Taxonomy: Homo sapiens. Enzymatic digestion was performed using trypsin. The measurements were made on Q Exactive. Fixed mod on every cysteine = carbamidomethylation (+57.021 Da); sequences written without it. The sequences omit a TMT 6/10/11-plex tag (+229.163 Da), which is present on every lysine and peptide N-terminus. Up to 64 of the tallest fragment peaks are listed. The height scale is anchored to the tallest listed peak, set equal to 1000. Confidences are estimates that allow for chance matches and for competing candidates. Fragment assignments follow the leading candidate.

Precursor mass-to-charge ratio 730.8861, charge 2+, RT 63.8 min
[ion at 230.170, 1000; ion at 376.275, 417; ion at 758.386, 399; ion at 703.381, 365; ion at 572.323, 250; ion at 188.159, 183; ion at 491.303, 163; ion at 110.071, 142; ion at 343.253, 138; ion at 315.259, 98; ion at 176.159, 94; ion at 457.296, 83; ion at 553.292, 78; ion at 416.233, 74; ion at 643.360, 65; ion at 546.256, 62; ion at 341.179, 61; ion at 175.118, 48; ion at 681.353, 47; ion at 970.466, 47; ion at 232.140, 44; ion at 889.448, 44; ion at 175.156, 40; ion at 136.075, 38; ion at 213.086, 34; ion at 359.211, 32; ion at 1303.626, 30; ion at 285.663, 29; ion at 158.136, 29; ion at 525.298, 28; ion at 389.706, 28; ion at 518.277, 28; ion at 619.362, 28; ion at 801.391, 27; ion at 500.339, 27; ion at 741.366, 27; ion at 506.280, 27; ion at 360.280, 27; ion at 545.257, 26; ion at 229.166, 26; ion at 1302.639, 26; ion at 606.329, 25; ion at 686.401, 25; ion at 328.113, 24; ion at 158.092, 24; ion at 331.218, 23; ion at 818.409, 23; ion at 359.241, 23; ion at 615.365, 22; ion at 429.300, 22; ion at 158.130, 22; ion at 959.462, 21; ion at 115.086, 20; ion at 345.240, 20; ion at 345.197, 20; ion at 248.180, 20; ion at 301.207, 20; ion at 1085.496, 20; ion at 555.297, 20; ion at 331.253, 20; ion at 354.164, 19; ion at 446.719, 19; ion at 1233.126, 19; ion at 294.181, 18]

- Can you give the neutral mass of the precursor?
  The expression (m/z − 1.00728) × 2 evaluates to 1459.758 Da.

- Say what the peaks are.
  376.28  y1 +K
491.30  y2 +D
606.33  y3 +D
703.38  y4 +P
818.41  y5 +D
889.45  y6 +A
343.25  b1 +L
457.30  b2 +N
572.32  b3 +D
643.36  b4 +A
758.39  b5 +D
970.47  b7 +PD
1085.50  b8 +D
555.30  b3-NH3
741.37  b5-NH3
315.26  a1
429.30  a2
615.37  a4
213.09  internal-DP
328.11  internal-DPD
230.17  tag ion

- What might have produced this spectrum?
  LNDADPDDK
Confidence in the match: 99%

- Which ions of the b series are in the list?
  b1, b2, b3, b4, b5, b7 and b8.

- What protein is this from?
  Serine/threonine-protein kinase PRP4 homolog (PRP4K, Q13523), residues 739 to 747.